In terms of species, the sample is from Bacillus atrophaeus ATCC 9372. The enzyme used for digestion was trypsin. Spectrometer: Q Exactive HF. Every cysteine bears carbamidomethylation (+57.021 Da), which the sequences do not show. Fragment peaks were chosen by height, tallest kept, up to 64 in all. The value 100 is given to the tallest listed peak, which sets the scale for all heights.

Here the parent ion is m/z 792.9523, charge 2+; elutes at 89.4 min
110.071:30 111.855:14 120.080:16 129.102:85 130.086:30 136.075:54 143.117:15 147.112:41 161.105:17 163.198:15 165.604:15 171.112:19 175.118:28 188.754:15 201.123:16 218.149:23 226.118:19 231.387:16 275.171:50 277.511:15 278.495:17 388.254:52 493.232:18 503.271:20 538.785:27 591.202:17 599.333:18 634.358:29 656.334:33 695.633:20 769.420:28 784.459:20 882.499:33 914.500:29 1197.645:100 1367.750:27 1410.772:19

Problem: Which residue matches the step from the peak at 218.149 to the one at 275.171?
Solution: The separation is 57.022, consistent with glycine (G) at residue mass 57.021.

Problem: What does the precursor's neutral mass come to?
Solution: A neutral mass of 1583.890 Da follows from (m/z − 1.00728) × 2.

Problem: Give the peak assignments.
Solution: {"129.102": "y1-H2O", "130.086": "y1-NH3", "143.117": "internal IG-CO", "147.112": "y1", "171.112": "internal IG", "201.123": "y2-NH3", "218.149": "y2", "275.171": "y3", "388.254": "y4", "656.334": "b6", "769.420": "b7", "882.499": "b8", "1197.645": "b11", "1367.750": "b13"}

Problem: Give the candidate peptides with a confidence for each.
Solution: VLRDGDIISIDIGAK - high, 99%

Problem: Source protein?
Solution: Methionine aminopeptidase (map, A0ABM5M3L0), residues 84 to 98.

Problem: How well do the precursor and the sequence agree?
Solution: Error in ppm: +1.1 (calculated m/z 792.9514).

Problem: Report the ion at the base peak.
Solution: The peak at m/z 1197.645 is the ion b11, which here means the first 11 residues (VLRDGDIISID), charge 1+.